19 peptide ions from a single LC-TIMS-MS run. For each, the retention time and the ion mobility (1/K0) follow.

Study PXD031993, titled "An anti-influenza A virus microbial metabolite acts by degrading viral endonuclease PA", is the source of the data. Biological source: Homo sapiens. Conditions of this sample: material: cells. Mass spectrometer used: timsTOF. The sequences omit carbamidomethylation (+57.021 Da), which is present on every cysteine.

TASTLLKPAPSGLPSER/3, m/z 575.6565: 35.0 min, 1/K0 0.871
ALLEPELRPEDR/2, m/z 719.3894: 37.3 min, 1/K0 1.044
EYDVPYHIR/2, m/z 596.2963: 32.9 min, 1/K0 0.931
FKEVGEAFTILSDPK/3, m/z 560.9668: 57.4 min, 1/K0 0.840
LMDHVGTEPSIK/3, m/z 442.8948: 25.3 min, 1/K0 0.791
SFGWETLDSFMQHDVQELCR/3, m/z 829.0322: 83.5 min, 1/K0 0.945
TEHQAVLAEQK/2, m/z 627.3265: 8.6 min, 1/K0 0.951
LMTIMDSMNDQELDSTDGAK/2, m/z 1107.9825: 59.7 min, 1/K0 1.228
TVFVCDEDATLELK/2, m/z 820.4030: 55.7 min, 1/K0 1.074
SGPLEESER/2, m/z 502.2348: 11.6 min, 1/K0 0.834
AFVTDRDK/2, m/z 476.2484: 8.9 min, 1/K0 0.839
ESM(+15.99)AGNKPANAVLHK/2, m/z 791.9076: 8.1 min, 1/K0 1.042
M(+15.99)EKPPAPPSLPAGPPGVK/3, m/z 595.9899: 39.2 min, 1/K0 0.852
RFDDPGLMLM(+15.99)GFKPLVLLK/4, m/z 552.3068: 81.7 min, 1/K0 0.839
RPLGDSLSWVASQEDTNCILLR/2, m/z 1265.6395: 69.9 min, 1/K0 1.324
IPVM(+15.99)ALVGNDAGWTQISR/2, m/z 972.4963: 66.1 min, 1/K0 1.188
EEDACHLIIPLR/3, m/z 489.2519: 51.5 min, 1/K0 0.855
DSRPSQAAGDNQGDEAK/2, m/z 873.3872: 7.2 min, 1/K0 1.078
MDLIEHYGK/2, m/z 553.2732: 29.3 min, 1/K0 0.901